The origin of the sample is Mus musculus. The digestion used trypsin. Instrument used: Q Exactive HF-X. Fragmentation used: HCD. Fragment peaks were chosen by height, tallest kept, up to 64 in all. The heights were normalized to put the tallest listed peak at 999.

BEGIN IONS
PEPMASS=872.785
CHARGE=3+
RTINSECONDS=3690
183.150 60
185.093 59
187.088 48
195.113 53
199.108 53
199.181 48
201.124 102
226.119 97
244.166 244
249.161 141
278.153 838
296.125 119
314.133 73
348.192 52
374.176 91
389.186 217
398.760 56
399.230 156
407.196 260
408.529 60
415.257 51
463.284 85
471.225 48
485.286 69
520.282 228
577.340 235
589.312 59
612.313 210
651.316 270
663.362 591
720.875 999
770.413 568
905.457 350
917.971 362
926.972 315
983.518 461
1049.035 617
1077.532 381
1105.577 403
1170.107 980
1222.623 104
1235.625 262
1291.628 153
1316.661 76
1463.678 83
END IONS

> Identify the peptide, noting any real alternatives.
RLELRKEVEGDDVPESIMLEMK
Posterior probability: 99%

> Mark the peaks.
278.153 -> y2 +MK; 407.196 -> y3 +E; 520.282 -> y4 +L; 651.316 -> y5 +M; 1077.532 -> y9; 1291.628 -> y11 +DV; 1463.678 -> y13 +GD; 399.230 -> b3 +RLE; 398.760 -> b6^2 +LRK; 463.284 -> b7^2 +E; 577.340 -> b9^2 +VE; 663.362 -> b11^2 +GD; 720.875 -> b12^2 +D; 770.413 -> b13^2 +V; 926.972 -> b16^2 +PES; 983.518 -> b17^2 +I; 1049.035 -> b18^2 +M; 1105.577 -> b19^2 +L; 1170.107 -> b20^2 +E; 1235.625 -> b21^2 +M; 389.186 -> y3-H2O; 917.971 -> b16-H2O^2; 201.124 -> internal-SI; 296.125 -> internal-PES-H2O; 314.133 -> internal-PES; 374.176 -> internal-MLE

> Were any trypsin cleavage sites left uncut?
missed=3; after R1, R5 and K6.